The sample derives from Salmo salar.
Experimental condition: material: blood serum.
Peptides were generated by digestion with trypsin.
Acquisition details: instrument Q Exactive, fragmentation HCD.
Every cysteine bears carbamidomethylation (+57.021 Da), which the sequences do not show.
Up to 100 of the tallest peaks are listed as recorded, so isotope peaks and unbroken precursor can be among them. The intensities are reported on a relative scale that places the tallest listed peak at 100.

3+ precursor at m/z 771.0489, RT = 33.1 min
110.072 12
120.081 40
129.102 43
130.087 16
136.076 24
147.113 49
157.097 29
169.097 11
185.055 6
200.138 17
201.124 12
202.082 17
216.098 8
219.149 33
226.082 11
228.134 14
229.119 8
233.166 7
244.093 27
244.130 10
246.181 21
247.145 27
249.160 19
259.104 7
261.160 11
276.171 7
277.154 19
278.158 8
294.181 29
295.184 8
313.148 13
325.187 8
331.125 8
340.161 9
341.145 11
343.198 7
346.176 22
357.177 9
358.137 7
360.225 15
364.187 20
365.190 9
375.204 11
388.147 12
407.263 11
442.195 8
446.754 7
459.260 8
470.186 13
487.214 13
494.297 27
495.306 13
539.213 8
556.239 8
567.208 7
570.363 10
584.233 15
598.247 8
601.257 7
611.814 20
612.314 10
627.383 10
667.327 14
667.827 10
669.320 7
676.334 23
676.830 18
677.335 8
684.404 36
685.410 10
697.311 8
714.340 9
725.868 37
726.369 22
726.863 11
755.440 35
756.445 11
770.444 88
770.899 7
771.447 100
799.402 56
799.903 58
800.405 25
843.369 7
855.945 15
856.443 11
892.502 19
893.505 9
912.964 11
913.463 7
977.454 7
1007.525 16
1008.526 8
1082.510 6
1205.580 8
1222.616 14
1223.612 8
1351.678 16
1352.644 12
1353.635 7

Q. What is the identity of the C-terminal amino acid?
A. K = lysine.

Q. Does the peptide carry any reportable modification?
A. None.

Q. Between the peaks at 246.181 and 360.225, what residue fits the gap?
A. Observed 114.044, residue mass 114.043, matched to asparagine (N).

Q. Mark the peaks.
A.
147.113 → y1 +K
246.181 → y2 +V
360.225 → y3 +N
570.363 → y5 +PL
627.383 → y6 +G
684.404 → y7 +G
755.440 → y8 +A
892.502 → y9 +H
446.754 → y9++
1007.525 → y10 +D
1222.616 → y12 +SQ
611.814 → y12++
676.334 → y13++ +E
725.868 → y14++ +V
799.402 → y15++ +F
855.945 → y16++ +I
912.964 → y17++ +N
157.097 → b2 +VG
244.130 → b3 +S
487.214 → b5 +NE
601.257 → b6 +N
714.340 → b7 +I
130.087 → y1-NH3
343.198 → y3-NH3
1205.580 → y12-NH3
667.327 → y13-H2O++
340.161 → b4-H2O
341.145 → b4-NH3
470.186 → b5-NH3
584.233 → b6-NH3
697.311 → b7-NH3
129.102 → a2
200.138 → NI-CO internal
201.124 → VE-CO internal
202.082 → SN internal
216.098 → SQ internal
219.149 → FV-CO internal
226.082 → NE-H2O internal
228.134 → NI internal
229.119 → VE internal
233.166 → IF-CO internal
244.093 → NE internal
247.145 → FV internal
259.104 → GSN internal
261.160 → IF internal
325.187 → PLN internal
331.125 → SNE internal
357.177 → ENI internal
358.137 → NEN internal
375.204 → NIF internal
388.147 → GSNE internal
110.072 → Imm-H
120.081 → Imm-F
612.314 → y12++ isotope
667.827 → y13-H2O++ isotope
676.830 → y13++ isotope
677.335 → y13++ 2nd isotope
685.410 → y7 isotope
726.369 → y14++ isotope
756.445 → y8 isotope
799.903 → y15++ isotope
800.405 → y15++ 2nd isotope
856.443 → y16++ isotope
893.505 → y9 isotope
913.463 → y17++ isotope
1008.526 → y10 isotope
1223.612 → y12 isotope

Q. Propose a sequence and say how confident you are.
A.
1. VGSNENIFVESQDHAGGPLNVK, 0.99

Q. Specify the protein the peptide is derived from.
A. Complement C3 (LOC106595495, A0A1S3QRL5), residues 38 to 59; it is shared, with other genes numbering 3.

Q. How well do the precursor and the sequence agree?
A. The expected m/z is 771.0486, making the error +0.4 ppm.